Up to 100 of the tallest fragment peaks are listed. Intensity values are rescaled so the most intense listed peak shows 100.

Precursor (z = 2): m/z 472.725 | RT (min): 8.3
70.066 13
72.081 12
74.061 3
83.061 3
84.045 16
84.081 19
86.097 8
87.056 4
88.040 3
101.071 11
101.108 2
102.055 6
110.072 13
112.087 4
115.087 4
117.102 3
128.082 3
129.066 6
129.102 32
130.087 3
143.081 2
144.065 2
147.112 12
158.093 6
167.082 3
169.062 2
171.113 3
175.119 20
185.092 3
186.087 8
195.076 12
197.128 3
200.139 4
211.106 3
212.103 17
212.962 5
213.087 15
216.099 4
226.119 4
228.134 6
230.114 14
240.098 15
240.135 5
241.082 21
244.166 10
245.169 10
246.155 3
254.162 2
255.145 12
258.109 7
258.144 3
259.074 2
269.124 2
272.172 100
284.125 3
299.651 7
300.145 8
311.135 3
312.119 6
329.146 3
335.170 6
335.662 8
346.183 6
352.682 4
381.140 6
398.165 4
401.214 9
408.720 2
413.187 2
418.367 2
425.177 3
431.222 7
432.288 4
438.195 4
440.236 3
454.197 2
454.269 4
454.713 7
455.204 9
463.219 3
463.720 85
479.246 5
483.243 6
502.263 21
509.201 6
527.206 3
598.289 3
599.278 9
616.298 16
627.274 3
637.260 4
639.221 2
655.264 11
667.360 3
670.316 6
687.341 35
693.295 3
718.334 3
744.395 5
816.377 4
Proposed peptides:
1. QEANTEPR, probability 99%
Modifications: none
Chemical formula: C37H61N13O16
Calculated mass: 943.4359 Da
Cleavages seen: 7 of 7
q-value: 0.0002
Order not shown by the fragments: none
Assignments:
- 70.07: imm(P)
- 74.06: imm(T)
- 84.05: imm(E-H2O)
- 87.06: imm(N)
- 101.07: a1
- 102.06: imm(E)
- 112.09: imm(R-NH3)
- 158.09: y1-NH3
- 175.12: y1
- 186.09: int. AN
- 216.10: int. NT
- 230.11: a2
- 240.10: b2-H2O
- 241.08: b2-NH3
- 254.16: y2-H2O
- 255.15: y2-NH3
- 258.11: b2
- 272.17: y2
- 299.65: y5-H2O(2+)
- 300.15: y5-NH3(2+)
- 311.14: b3-H2O
- 312.12: b3-NH3
- 329.15: b3
- 335.17: y6-H2O(2+)
- 335.66: y6-NH3(2+)
- 401.21: y3
- 425.18: b4-H2O
- 463.72: precursor-H2O(2+)
- 502.26: y4
- 527.21: b5-NH3
- 598.29: y5-H2O
- 599.28: y5-NH3
- 616.30: y5
- 655.26: b6-H2O
- 670.32: y6-NH3
- 687.34: y6
- 816.38: y7

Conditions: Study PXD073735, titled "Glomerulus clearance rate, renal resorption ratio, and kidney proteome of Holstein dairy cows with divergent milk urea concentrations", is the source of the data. Taxonomy: Bos taurus. Experimental condition: strain: German Holstein; material: kidney cortex and medulla; medium: total mixed ration, 15% crude protein. The proteins were cleaved with trypsin. The instrument in this experiment was Q Exactive HF.